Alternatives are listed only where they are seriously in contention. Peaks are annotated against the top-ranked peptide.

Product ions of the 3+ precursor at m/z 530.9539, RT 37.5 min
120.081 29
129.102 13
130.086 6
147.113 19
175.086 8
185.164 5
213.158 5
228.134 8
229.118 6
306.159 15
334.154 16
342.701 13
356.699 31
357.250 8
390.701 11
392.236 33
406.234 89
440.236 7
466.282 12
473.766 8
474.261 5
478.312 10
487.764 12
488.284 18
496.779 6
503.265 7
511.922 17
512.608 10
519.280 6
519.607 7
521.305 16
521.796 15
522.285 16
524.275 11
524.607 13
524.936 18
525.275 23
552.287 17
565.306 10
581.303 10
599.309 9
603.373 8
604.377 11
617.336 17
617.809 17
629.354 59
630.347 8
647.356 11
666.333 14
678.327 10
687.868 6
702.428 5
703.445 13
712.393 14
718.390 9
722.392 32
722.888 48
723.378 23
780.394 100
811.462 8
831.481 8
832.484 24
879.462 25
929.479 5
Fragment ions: 147.113 = y1 +K | 357.250 = y3 +PI | 488.284 = y4 +M | 617.336 = y5 +E | 780.394 = y6 +Y | 390.701 = y6^2 | 879.462 = y7 +V | 440.236 = y7^2 | 496.779 = y8^2 +L | 565.306 = y9^2 +H | 629.354 = y10^2 +K | 722.392 = y11^2 +W | 334.154 = b2 +FW | 599.309 = b4 +KH | 712.393 = b5 +L | 356.699 = b5^2 | 811.462 = b6 +V | 406.234 = b6^2 | 487.764 = b7^2 +Y | 552.287 = b8^2 +E | 617.809 = b9^2 +M | 666.333 = b10^2 +P | 129.102 = y1-H2O | 130.086 = y1-NH3 | 581.303 = b4-H2O | 306.159 = a2 | 525.275 = prec-NH3^3 | 185.164 = int(LV-CO) | 213.158 = int(LV) | 478.312 = int(KHLV) | 120.081 = Imm-F | 722.888 = y11^2 isotope
Top candidate: FWKHLVYEMPIK (0.99)
Modified residues: none
Precursor mass error: -1.9 ppm
Matched intensity: 65%

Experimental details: The sample: run type: standard. Fragmentation was done with HCD. Material: synthetic peptides.